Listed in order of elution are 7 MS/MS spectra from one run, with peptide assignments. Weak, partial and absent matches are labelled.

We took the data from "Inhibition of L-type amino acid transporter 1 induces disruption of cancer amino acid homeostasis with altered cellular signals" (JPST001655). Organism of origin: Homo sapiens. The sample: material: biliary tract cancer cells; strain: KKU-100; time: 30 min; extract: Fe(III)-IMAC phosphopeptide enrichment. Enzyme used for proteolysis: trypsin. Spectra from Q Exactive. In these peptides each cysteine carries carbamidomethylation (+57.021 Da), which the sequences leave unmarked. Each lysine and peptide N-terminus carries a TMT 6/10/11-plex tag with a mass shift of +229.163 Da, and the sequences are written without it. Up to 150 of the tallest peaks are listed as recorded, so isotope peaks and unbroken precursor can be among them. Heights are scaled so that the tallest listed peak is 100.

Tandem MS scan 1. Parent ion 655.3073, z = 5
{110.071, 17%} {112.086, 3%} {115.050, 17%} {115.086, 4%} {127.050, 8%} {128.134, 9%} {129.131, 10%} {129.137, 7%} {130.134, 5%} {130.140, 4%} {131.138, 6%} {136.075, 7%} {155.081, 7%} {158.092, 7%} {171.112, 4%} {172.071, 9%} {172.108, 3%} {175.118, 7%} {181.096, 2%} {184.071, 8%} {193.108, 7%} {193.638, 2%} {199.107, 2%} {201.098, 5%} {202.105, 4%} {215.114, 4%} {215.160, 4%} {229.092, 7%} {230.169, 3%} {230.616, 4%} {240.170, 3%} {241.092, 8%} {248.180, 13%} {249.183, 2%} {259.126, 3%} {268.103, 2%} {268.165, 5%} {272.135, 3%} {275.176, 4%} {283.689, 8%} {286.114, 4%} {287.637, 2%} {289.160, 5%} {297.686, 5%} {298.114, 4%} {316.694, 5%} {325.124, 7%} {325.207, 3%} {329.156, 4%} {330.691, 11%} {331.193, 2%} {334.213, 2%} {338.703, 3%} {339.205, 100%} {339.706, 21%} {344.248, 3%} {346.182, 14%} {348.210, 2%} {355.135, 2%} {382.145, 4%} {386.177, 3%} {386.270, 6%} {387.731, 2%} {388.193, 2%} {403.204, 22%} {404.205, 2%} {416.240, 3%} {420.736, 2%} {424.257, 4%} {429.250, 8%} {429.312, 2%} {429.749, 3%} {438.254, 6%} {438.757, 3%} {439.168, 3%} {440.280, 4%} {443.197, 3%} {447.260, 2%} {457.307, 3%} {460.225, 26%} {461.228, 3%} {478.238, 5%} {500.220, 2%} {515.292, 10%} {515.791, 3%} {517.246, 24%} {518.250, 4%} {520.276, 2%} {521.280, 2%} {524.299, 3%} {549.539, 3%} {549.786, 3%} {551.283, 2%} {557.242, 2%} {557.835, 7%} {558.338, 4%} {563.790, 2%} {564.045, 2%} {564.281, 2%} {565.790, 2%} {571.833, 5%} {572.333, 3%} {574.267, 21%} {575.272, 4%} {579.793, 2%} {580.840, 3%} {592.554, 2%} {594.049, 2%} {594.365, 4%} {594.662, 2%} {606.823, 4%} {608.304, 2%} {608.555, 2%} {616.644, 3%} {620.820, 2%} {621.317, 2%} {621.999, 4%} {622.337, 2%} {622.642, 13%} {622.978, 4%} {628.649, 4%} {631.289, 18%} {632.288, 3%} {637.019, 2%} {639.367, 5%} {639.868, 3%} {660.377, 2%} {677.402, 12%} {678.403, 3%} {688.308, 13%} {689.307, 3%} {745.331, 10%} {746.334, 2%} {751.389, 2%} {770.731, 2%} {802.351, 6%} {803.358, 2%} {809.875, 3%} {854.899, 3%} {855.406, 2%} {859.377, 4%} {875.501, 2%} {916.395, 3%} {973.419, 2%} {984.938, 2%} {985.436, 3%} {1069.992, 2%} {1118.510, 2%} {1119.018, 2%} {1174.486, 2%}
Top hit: RAHT[Phospho]PTPGIYM[Oxidation]GRPTHSGGGGGGGGGGGGGGGGR (95%)
Peak assignments: y1 +R = 175.12; y3 +GG = 289.16; y4 +G = 346.18; y5 +G = 403.20; y5++ = 202.11; y6 +G = 460.23; y6++ = 230.62; y7 +G = 517.25; y7++ = 259.13; y8 +G = 574.27; y8++ = 287.64; y9 +G = 631.29; y10 +G = 688.31; y11 +G = 745.33; y12 +G = 802.35; y13 +G = 859.38; y14 +G = 916.40; y15 +G = 973.42; y18 +SGG = 1174.49; y32^5 = 564.05; b1 +R = 386.27; b1++ = 193.64; b2 +A = 457.31; b3 +H = 594.37; b3++ = 297.69; b4++ +T[Phospho] = 388.19; b8++ = 564.28; b9++ +I = 620.82; y1-NH3 = 158.09; y2-NH3 = 215.11; y3-NH3 = 272.14; y4-NH3 = 329.16; y5-NH3 = 386.18; y6-NH3 = 443.20; y7-NH3 = 500.22; y8-NH3 = 557.24; b2-NH3 = 440.28; b4-H3PO4 = 677.40; b4-H3PO4++ = 339.21; b5-H3PO4++ = 387.73; b6-H3PO4 = 875.50; b6-H3PO4++ = 438.25; b6-H2O++ = 478.24; b8-H3PO4++ = 515.29; b9-H3PO4++ = 571.83; a2 = 429.31; int. GG = 115.05; int. PG = 155.08; int. GI = 171.11; int. GGG = 172.07; int. PT-H2O = 181.10; int. PT = 199.11; int. GGGG = 229.09; int. PGI = 268.17; immonium H = 110.07; immonium R-NH3 = 112.09; immonium Y = 136.08; cleaved tag = 230.17; reporter ion = 128.13; reporter ion = 129.13; reporter ion = 129.14; reporter ion = 130.13; reporter ion = 130.14; reporter ion = 131.14; b4-H3PO4++ M+1 = 339.71; y5 M+1 = 404.21; b6-H3PO4++ M+1 = 438.76; y6 M+1 = 461.23; b8-H3PO4++ M+1 = 515.79; y7 M+1 = 518.25; b9-H3PO4++ M+1 = 572.33; y8 M+1 = 575.27; b9++ M+1 = 621.32; y9 M+1 = 632.29; b4-H3PO4 M+1 = 678.40; y10 M+1 = 689.31; y11 M+1 = 746.33; y12 M+1 = 803.36

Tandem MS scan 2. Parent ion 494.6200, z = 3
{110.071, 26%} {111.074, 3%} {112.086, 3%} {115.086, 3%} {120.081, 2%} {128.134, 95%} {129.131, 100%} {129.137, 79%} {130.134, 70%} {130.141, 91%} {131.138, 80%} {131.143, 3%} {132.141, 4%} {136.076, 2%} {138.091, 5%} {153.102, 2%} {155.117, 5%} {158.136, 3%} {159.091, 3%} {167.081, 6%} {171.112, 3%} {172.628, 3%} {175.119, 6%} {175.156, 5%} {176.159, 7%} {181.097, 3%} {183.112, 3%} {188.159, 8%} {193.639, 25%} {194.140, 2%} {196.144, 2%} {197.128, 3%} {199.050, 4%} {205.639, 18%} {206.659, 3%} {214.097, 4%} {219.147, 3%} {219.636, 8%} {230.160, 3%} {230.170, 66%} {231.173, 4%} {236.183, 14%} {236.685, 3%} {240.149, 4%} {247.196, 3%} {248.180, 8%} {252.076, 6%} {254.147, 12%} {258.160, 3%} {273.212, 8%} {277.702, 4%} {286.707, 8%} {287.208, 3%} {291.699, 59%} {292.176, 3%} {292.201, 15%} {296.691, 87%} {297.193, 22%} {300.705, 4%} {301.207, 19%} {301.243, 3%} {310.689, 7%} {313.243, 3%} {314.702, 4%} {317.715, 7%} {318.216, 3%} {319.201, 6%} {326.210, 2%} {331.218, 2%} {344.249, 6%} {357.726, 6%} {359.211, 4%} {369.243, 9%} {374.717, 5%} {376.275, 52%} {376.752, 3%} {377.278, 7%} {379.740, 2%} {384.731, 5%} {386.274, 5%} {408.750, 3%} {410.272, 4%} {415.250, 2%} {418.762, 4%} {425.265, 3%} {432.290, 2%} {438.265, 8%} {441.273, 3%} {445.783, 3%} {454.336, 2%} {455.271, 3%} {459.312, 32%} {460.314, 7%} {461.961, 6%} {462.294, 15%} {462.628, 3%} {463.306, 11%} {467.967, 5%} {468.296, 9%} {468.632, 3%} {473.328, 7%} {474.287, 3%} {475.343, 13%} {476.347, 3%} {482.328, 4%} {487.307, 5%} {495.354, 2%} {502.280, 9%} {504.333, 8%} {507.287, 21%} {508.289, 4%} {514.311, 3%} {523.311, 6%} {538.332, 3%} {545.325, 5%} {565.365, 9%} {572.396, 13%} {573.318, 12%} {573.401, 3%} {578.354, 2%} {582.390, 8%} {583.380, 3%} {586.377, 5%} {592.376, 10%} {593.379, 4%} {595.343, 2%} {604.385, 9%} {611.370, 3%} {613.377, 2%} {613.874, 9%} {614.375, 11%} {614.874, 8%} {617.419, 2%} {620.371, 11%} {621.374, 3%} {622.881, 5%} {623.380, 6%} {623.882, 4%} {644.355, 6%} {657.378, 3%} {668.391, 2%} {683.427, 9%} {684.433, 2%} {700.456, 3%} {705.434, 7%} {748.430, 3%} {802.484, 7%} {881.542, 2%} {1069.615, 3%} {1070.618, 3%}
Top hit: RLT[Phospho]PTEVK (99%)
Peak assignments: y1 +K = 376.28; y2 +V = 475.34; y3 +E = 604.39; y4 +T = 705.43; y5 +P = 802.48; b1 +R = 386.27; b1++ = 193.64; y3-H2O = 586.38; b2-NH3 = 482.33; b3-H3PO4 = 582.39; b3-H3PO4++ = 291.70; b6-H3PO4++ = 455.27; prec-H3PO4+++ = 461.96; immonium R-NH3 = 112.09; cleaved tag = 230.17; reporter ion = 128.13; reporter ion = 129.13; reporter ion = 129.14; reporter ion = 130.13; reporter ion = 130.14; reporter ion = 131.14; reporter ion = 131.14; reporter ion M+1 = 132.14; b1++ M+1 = 194.14; cleaved tag M+1 = 231.17; b3-H3PO4++ M+1 = 292.20; y1 M+1 = 377.28; y2 M+1 = 476.35

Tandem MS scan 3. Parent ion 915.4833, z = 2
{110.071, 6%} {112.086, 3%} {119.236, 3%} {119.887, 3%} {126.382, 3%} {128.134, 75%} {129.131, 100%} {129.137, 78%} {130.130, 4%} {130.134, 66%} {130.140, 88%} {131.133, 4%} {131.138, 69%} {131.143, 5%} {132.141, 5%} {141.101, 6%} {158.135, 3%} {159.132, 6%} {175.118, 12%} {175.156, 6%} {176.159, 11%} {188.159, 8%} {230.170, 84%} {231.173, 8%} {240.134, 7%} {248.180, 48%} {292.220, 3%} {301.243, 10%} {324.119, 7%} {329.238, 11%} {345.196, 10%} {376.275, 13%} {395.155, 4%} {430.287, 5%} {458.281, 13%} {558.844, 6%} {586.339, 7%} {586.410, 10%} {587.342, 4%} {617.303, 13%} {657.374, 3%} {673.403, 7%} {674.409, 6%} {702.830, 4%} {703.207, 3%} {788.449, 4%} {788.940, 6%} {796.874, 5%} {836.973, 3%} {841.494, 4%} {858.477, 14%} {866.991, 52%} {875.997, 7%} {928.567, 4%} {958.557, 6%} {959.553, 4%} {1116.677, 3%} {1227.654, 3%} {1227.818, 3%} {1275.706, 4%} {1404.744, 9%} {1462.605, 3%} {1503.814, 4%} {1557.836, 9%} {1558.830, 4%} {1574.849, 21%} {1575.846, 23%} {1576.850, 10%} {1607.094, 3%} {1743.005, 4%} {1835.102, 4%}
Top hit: VEQATKPS[Phospho]FER (70%); else VEQAT[Phospho]KPSFER (20%)
Peak assignments, assuming the first: y1 +R = 175.12; b1 +V = 329.24; b2 +E = 458.28; b3 +Q = 586.34; b4 +A = 657.37; y5-H3PO4 = 617.30; a1 = 301.24; a2 = 430.29; immonium R-NH3 = 112.09; cleaved tag = 230.17; reporter ion = 128.13; reporter ion = 129.13; reporter ion = 129.14; reporter ion = 130.13; reporter ion = 130.13; reporter ion = 130.14; reporter ion = 131.13; reporter ion = 131.14; reporter ion = 131.14; reporter ion M+1 = 132.14; cleaved tag M+1 = 231.17; b3 M+1 = 587.34

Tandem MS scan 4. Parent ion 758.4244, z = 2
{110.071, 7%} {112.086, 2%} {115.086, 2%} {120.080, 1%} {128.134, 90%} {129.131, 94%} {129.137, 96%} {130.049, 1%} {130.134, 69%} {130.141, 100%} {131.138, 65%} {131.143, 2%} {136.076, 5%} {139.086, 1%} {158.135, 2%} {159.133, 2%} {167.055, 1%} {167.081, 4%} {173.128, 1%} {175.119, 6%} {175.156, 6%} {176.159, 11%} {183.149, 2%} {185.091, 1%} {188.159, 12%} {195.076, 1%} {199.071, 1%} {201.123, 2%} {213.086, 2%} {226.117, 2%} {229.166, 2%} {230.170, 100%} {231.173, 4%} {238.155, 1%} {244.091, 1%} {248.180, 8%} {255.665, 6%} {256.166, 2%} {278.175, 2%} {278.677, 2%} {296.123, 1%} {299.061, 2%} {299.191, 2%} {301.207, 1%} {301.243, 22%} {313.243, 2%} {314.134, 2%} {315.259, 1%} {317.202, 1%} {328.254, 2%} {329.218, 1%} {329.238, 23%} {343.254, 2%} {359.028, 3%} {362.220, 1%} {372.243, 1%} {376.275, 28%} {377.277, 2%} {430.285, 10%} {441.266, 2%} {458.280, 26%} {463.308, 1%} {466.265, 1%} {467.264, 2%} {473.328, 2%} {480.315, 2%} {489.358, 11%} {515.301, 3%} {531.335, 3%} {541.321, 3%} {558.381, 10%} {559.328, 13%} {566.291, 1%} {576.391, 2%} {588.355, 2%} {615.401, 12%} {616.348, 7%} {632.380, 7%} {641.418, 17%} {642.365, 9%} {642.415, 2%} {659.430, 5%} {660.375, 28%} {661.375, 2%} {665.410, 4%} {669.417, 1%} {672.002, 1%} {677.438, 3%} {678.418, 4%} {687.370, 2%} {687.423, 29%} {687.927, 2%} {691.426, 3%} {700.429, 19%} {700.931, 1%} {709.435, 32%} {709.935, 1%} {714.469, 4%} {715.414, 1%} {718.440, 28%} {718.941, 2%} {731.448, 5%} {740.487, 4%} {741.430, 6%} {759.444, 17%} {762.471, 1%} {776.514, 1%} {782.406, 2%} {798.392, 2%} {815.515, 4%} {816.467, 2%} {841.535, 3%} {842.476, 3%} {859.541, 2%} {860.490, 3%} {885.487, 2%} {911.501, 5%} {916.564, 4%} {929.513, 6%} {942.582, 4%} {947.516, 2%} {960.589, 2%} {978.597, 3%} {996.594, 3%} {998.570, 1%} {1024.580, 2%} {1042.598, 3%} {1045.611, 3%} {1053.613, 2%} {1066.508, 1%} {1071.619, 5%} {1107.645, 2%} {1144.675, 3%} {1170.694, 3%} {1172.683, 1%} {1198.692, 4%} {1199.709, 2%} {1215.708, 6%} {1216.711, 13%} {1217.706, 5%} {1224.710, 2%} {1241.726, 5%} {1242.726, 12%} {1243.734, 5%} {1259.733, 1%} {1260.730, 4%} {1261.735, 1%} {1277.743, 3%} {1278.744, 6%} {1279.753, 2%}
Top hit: VETTVTS[Phospho]LK (70%); else VETTVT[Phospho]SLK (15%); else VETT[Phospho]VTSLK (10%)
Peak assignments, assuming the first: y1 +K = 376.28; y2 +L = 489.36; b1 +V = 329.24; b2 +E = 458.28; b3 +T = 559.33; b4 +T = 660.38; b6 +VT = 860.49; y3-H3PO4 = 558.38; y4-H3PO4 = 659.43; y6-H3PO4 = 859.54; y7-H3PO4 = 960.59; b3-H2O = 541.32; b4-H2O = 642.37; b5-H2O = 741.43; b6-H2O = 842.48; b7-H3PO4 = 929.51; b8-H3PO4 = 1042.60; a1 = 301.24; a2 = 430.29; a3 = 531.34; a4 = 632.38; prec-H3PO4++ = 709.44; cleaved tag = 230.17; reporter ion = 128.13; reporter ion = 129.13; reporter ion = 129.14; reporter ion = 130.13; reporter ion = 130.14; reporter ion = 131.14; reporter ion = 131.14; cleaved tag M+1 = 231.17; y1 M+1 = 377.28; b4 M+1 = 661.38; prec-H3PO4++ M+1 = 709.94

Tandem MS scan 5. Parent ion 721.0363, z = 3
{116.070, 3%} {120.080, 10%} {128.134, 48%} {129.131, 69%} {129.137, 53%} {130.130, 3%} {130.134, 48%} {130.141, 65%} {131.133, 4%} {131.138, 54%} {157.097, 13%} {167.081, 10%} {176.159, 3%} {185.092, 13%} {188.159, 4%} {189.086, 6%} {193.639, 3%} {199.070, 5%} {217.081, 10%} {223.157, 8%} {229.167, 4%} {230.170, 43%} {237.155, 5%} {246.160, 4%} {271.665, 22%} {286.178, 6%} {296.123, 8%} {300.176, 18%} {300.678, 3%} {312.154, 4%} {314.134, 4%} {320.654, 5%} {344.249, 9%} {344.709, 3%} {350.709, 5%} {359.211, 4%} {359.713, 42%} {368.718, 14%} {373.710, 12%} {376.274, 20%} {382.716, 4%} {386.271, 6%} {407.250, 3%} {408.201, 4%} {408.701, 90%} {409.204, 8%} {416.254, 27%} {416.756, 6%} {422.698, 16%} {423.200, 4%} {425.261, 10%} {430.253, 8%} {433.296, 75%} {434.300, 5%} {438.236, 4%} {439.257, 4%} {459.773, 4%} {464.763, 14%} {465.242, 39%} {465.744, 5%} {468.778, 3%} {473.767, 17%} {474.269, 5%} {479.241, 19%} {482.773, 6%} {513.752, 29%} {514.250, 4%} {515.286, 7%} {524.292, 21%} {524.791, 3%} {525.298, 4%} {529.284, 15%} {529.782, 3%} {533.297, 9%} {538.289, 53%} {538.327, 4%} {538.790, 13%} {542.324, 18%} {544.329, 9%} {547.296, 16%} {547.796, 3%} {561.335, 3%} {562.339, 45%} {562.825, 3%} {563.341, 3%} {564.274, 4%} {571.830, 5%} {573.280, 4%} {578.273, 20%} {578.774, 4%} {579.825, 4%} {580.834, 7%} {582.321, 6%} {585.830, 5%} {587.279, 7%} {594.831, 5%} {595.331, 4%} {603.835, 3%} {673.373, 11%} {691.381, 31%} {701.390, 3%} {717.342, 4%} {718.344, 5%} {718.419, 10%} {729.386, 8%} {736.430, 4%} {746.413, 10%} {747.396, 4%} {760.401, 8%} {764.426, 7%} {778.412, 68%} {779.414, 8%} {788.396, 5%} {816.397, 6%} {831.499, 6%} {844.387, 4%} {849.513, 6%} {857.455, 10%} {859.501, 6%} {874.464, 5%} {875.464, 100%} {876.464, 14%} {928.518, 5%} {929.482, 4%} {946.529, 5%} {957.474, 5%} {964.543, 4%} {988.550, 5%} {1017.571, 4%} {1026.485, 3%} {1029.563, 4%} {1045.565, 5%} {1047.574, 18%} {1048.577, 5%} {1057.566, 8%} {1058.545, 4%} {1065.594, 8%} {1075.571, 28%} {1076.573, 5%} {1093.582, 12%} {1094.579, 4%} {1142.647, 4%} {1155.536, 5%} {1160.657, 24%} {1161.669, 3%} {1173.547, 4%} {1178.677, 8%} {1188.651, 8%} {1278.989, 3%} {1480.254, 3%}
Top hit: RSS[Phospho]GFISELPSEEGK (85%); else RS[Phospho]SGFISELPSEEGK (15%)
Peak assignments, assuming the first: y1 +K = 376.27; y2 +G = 433.30; y3 +E = 562.34; y4 +E = 691.38; y5 +S = 778.41; y6 +P = 875.46; y6++ = 438.24; y7 +L = 988.55; b1 +R = 386.27; b1++ = 193.64; b2++ +S = 237.16; b3++ +S[Phospho] = 320.65; b5 +GF = 844.39; b5++ = 422.70; b6 +I = 957.47; b6++ = 479.24; b8 +SE = 1173.55; b8++ = 587.28; y3-H2O = 544.33; y4-H2O = 673.37; y5-H2O = 760.40; y6-H2O = 857.46; b3-H3PO4 = 542.32; b3-H3PO4++ = 271.67; b4-H3PO4++ = 300.18; b5-H3PO4 = 746.41; b5-H3PO4++ = 373.71; b6-H3PO4 = 859.50; b6-H3PO4++ = 430.25; b7-H3PO4 = 946.53; b7-H2O = 1026.49; b7-H3PO4++ = 473.77; b7-H2O++ = 513.75; b8-H3PO4 = 1075.57; b8-H2O = 1155.54; b8-H3PO4++ = 538.29; b8-H2O++ = 578.27; b9-H3PO4 = 1188.65; b9-H3PO4++ = 594.83; a5 = 816.40; a6 = 929.48; int. PS-CO = 157.10; int. PS-H2O = 167.08; int. PS = 185.09; int. SE-CO = 189.09; int. SE-H2O = 199.07; int. SE = 217.08; int. PSE-H2O = 296.12; int. PSE = 314.13; immonium F = 120.08; cleaved tag = 230.17; reporter ion = 128.13; reporter ion = 129.13; reporter ion = 129.14; reporter ion = 130.13; reporter ion = 130.13; reporter ion = 130.14; reporter ion = 131.13; reporter ion = 131.14; b4-H3PO4++ M+1 = 300.68; b5++ M+1 = 423.20; y2 M+1 = 434.30; b7-H3PO4++ M+1 = 474.27; b7-H2O++ M+1 = 514.25; b8-H3PO4++ M+1 = 538.79; y3 M+1 = 563.34; b8-H2O++ M+1 = 578.77; b9-H3PO4++ M+1 = 595.33; y5 M+1 = 779.41; y6 M+1 = 876.46; b8-H3PO4 M+1 = 1076.57

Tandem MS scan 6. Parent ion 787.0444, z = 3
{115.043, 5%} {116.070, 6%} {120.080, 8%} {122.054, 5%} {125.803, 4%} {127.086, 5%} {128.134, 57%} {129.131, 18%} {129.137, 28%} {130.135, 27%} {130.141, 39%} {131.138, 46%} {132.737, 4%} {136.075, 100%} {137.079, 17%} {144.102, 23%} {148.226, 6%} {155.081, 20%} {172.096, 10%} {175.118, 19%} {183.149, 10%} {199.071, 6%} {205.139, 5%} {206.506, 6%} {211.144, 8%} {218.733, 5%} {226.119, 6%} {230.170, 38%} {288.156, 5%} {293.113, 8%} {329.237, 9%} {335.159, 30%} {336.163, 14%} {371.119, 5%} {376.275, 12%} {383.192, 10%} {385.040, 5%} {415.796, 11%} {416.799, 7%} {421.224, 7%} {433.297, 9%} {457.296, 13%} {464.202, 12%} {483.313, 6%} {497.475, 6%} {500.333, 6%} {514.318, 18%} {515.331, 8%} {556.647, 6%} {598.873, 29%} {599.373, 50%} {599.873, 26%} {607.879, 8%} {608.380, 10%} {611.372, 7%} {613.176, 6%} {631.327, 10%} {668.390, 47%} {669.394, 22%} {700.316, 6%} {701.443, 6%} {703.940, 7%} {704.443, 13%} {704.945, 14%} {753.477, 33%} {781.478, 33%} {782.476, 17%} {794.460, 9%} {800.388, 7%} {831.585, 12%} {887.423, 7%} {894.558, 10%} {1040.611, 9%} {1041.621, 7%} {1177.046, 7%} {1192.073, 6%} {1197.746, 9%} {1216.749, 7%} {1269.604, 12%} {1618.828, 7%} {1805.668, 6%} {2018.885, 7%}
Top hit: VQGPGILPGLDS[Phospho]ES[Phospho]ASSSIR (20%); else VQGPGILPGLDSES[Phospho]AS[Phospho]SSIR (10%); else VQGPGILPGLDSESAS[Phospho]S[Phospho]SIR (10%); else VQGPGILPGLDS[Phospho]ESAS[Phospho]SSIR (10%)
Peak assignments, assuming the first: y1 +R = 175.12; b1 +V = 329.24; b2 +Q = 457.30; b3 +G = 514.32; b4 +P = 611.37; b5 +G = 668.39; b6 +I = 781.48; b7 +L = 894.56; a6 = 753.48; cleaved tag = 230.17; reporter ion = 128.13; reporter ion = 129.13; reporter ion = 129.14; reporter ion = 130.14; reporter ion = 130.14; reporter ion = 131.14; b5 M+1 = 669.39; b6 M+1 = 782.48

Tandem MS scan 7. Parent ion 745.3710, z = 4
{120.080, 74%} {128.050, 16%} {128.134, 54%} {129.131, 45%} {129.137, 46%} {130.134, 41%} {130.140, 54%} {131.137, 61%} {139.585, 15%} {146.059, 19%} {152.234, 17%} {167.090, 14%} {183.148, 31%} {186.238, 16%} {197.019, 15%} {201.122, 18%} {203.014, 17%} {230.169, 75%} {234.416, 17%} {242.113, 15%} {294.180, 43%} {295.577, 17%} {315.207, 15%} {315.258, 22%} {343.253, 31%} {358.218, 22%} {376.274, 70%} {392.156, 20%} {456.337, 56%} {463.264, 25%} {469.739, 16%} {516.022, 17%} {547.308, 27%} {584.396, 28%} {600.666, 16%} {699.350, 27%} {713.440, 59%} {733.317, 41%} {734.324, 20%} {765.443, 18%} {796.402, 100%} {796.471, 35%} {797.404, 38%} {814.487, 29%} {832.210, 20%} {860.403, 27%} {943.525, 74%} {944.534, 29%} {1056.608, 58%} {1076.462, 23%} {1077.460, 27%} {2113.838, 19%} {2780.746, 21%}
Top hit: LLQETELVEPLT[Phospho]PSGAMPNQAQM[Oxidation]R (60%); else LLQETELVEPLTPS[Phospho]GAMPNQAQM[Oxidation]R (30%)
Peak assignments, assuming the first: y7 = 860.40; b1 +L = 343.25; b2 +L = 456.34; b3 +Q = 584.40; b4 +E = 713.44; b5 +T = 814.49; b6 +E = 943.53; b7 +L = 1056.61; y6-CH4SO = 699.35; y7-CH4SO = 796.40; b5-H2O = 796.47; a1 = 315.26; int. PSG = 242.11; int. PLT[Phospho] = 392.16; cleaved tag = 230.17; reporter ion = 128.13; reporter ion = 129.13; reporter ion = 129.14; reporter ion = 130.13; reporter ion = 130.14; reporter ion = 131.14; y7-CH4SO M+1 = 797.40; b6 M+1 = 944.53